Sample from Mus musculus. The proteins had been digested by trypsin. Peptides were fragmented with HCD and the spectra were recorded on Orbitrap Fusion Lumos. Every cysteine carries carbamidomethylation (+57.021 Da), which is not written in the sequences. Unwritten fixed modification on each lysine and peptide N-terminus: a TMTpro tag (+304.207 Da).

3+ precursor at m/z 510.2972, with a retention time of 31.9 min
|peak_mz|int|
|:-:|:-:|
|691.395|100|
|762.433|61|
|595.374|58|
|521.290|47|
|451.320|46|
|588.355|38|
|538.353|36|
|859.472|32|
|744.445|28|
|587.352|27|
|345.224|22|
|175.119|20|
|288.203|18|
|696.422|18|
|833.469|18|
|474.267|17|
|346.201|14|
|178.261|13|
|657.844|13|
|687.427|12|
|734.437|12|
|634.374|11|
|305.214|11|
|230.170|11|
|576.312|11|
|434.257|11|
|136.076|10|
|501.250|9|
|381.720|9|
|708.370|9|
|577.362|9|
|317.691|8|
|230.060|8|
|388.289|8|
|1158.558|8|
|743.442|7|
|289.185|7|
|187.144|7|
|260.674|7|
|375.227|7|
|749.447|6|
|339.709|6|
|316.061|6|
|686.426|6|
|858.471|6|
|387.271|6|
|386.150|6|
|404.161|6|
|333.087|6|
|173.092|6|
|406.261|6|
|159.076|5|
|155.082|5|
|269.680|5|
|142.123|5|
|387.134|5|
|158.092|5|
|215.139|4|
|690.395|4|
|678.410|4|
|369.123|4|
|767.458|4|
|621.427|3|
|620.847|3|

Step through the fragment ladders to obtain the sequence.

The 3+ precursor at m/z 510.2972 corresponds to a neutral mass of 1527.870 Da.

Reading the y ions from the C-terminus, with water plus a proton (19.018) as the start:
y1 451.320: +432.302 = K(+304.21)
y2 538.353: +87.033 = S
y3 595.374: +57.021 = G
y4 696.422: +101.048 = T
y5 767.458: +71.036 = A
Step from the last y ion to MH+: 761.42 = a gap (residues unknown)

From the N-terminus, the b series, with one proton (1.007) as its origin:
b1 406.261: +405.254 = T with the terminal +304.21
b2 521.290: +115.029 = D
b3 634.374: +113.084 = L/I
b4 691.395: +57.021 = G
b5 762.433: +71.038 = A
b6 833.469: +71.036 = A

Calculated mass 1527.875 Da; matched peptide TDLGAATGSK. These steps cannot tell L from I.

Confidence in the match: fairly high, 90%
Identified fragments: {"155.082": "internal-AT-H2O", "159.076": "internal-TG", "173.092": "internal-AT", "260.674": "y2-H2O(2+)", "269.680": "y2(2+)", "289.185": "y3-H2O(2+)", "305.214": "whole tag", "339.709": "y4-H2O(2+)", "375.227": "y5-H2O(2+)", "406.261": "b1", "451.320": "y1", "521.290": "b2", "538.353": "y2", "577.362": "y3-H2O", "595.374": "y3", "634.374": "b3", "678.410": "y4-H2O", "691.395": "b4", "696.422": "y4", "734.437": "a5", "749.447": "y5-H2O", "762.433": "b5", "767.458": "y5", "833.469": "b6"}